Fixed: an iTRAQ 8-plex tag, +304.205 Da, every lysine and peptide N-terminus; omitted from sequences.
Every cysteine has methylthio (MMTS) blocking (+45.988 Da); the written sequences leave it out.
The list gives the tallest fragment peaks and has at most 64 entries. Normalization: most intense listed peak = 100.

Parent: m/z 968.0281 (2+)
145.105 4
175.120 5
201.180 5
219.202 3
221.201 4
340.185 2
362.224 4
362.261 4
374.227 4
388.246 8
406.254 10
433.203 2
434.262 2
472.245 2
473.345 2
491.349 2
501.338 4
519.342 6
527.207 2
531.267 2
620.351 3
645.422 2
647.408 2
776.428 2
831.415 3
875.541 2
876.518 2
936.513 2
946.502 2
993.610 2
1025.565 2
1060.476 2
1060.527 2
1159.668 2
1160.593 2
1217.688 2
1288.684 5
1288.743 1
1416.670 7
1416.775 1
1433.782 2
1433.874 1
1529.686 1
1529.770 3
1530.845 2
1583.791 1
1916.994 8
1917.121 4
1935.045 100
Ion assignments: {"175.120": "y1", "831.415": "y7", "1060.527": "y9", "1416.670": "y12", "1529.770": "y13", "406.254": "b1", "519.342": "b2", "647.408": "b3", "776.428": "b4", "1217.688": "b8", "501.338": "b2-H2O", "491.349": "a2"}
Top candidate: TLQEVTQLSQEAQR
Confidence: 0.90
Runners-up: n/a
Modified residues: only the fixed ones; Error: +2.1 ppm; Intensity explained: 20%; Bonds covered: 8 of 13; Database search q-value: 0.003; Source protein: Trifunctional enzyme subunit alpha, mitochondrial (HADHA, P40939); Protein positions: 112-125; Organism: Homo sapiens

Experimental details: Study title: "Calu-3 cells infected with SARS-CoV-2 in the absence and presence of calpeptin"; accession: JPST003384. Sample from Homo sapiens. The study examines how the proteome of the human lung adenocarcinoma cell line Calu-3 changes on SARS-CoV-2 infection. Infection was done with and without calpeptin, a cysteine protease inhibitor that acts on the viral protease Mpro and on host cathepsin L and calpain. Each sample was fractionated, apparently by cation exchange, and the fractions were analysed by LC-MS/MS. The sample: strain: Calu-3; material: cells. Proteins were proteolysed with trypsin. These spectra were measured on TripleTOF 5600.